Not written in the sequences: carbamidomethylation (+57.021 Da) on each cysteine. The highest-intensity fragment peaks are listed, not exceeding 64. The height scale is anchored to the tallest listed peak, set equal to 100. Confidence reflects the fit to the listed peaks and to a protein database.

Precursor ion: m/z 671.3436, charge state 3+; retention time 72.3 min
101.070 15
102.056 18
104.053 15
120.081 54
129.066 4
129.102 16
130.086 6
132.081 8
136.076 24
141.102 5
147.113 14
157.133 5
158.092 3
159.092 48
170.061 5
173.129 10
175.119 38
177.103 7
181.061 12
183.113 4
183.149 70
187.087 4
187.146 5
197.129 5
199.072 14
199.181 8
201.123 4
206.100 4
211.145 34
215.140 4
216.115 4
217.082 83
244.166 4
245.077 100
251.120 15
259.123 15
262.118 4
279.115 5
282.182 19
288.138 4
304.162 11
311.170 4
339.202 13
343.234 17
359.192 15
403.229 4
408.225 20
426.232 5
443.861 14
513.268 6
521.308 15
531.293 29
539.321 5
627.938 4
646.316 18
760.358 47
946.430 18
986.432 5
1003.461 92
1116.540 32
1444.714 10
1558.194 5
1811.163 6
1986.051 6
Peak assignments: {"y1+ +R": 175.12, "y2+ +E": 304.16, "y3+ +V": 403.23, "y4+ +Q": 531.29, "y5+ +D": 646.32, "y6+ +N": 760.36, "y7+ +W": 946.43, "y8+ +G": 1003.46, "y9+ +I": 1116.54, "y13+": 1444.71, "b2+ +DE": 245.08, "y1-NH3+": 158.09, "y8-NH3+": 986.43, "a2+": 217.08, "AG internal": 129.07, "SI-CO internal": 173.13, "SI-H2O internal": 183.11, "IP-CO internal": 183.15, "SI internal": 201.12, "IP internal": 211.15, "PLA internal": 282.18, "PLAG internal": 339.20, "PLAGS internal": 426.23, "PLAGSI internal": 539.32, "immonium Q": 101.07, "immonium E": 102.06, "immonium W": 159.09}
Candidate: DEIPLAGSIIGWNDQVER - 99%
Modifications: none
Chemical formula: C88H138N24O30
Cleavages seen: 11 of 17
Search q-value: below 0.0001
Precursor neutral mass: 2011.009 Da
Residues the ladder does not order: D1-E2, I3-L5, A6-I9

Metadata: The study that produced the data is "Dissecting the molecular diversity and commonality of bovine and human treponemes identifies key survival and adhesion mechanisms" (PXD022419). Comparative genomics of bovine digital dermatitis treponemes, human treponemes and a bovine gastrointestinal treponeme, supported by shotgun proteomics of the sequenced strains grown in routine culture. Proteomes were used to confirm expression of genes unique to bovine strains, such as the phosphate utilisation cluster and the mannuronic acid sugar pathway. The sample: material: cell pellet. Proteolysis was carried out with trypsin. Measurements were performed with Q Exactive as the instrument.